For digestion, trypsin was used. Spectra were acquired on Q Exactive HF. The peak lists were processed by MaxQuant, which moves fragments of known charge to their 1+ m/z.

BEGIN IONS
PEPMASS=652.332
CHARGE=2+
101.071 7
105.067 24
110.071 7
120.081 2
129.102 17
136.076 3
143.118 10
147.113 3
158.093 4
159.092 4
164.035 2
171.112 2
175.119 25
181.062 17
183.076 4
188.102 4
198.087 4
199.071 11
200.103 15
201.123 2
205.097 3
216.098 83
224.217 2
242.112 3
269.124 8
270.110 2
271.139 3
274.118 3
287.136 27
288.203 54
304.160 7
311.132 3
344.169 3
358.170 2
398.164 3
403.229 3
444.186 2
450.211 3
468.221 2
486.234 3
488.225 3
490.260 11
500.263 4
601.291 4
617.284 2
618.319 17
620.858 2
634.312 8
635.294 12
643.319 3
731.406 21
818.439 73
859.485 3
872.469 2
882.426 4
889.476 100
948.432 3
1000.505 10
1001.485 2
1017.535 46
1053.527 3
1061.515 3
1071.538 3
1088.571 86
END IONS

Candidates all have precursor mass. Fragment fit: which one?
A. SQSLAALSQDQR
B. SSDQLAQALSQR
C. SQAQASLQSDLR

It is C, SQAQASLQSDLR. Matched fragment ions of the b and y series: 4 for A, 2 for B and 13 for C.

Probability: 0.99
Ions assigned: y1 = 175.12; y2 = 288.20; y3 = 403.23; y4 = 490.26; y5 = 618.32; y6 = 731.41; y7 = 818.44; y8 = 889.48; y9 = 1017.54; y10 = 1088.57; b2 = 216.10; b3 = 287.14; b5 = 486.23; y1-NH3 = 158.09; y5-NH3 = 601.29; y9-NH3 = 1000.51; y9-H2O++ = 500.26; y10-NH3 = 1071.54; b2-H2O = 198.09; b2-NH3 = 199.07; b3-H2O = 269.12; b3-NH3 = 270.11; b4-NH3 = 398.16; b5-H2O = 468.22; a2 = 188.10; internal QA = 200.10; internal SL = 201.12; internal AQA = 271.14; internal AQAS = 358.17; imm. Q = 101.07